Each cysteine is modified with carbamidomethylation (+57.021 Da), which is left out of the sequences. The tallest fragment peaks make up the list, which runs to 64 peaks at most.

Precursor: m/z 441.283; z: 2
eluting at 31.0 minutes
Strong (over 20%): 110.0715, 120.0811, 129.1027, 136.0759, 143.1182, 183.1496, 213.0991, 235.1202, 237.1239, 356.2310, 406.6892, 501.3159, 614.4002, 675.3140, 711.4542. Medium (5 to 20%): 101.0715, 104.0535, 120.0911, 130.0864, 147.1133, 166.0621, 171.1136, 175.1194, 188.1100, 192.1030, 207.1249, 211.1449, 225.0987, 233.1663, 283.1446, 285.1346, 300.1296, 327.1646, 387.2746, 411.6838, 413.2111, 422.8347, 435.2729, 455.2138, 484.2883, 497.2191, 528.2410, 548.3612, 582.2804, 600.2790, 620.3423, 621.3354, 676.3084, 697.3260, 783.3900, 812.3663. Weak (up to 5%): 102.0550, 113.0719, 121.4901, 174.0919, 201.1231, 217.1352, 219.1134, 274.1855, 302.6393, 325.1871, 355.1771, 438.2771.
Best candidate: GIPLNLVR
Probability correct: 0.99
Chemical formula: C40H72N12O10
Calculated mass: 880.5494 Da
Explained intensity: 35%
Cleavages seen: 6 of 7
Observed mass: 880.551 Da
Order not shown by the fragments: G1-I2
Peak identities: 175.1194 -> y1; 274.1855 -> y2; 387.2746 -> y3; 501.3159 -> y4; 614.4002 -> y5; 711.4542 -> y6; 356.2310 -> y6(2+); 171.1136 -> b2; 484.2883 -> y4-NH3; 143.1182 -> a2; 325.1871 -> internal PLN

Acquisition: The study characterises S-adenosylmethionine synthetase (PfSAMS) of Plasmodium falciparum with a conditional knockdown and proximity-dependent biotin identification (BioID). Parasite lines expressing PfSAMS fused to GFP-BirA were biotin-labelled, and biotinylated proteins from schizonts or gametocytes were enriched on streptavidin and compared with controls to define the PfSAMS interaction network. Sample conditions: organism: Plasmodium falciparum; strain: NF54; extract: streptavidin pull-down of biotinylated proteins; method: nanoLC-MS/MS Orbitrap Exploris 480 DDA positive mode. The enzyme used for digestion was trypsin. Fragmentation technique: HCD.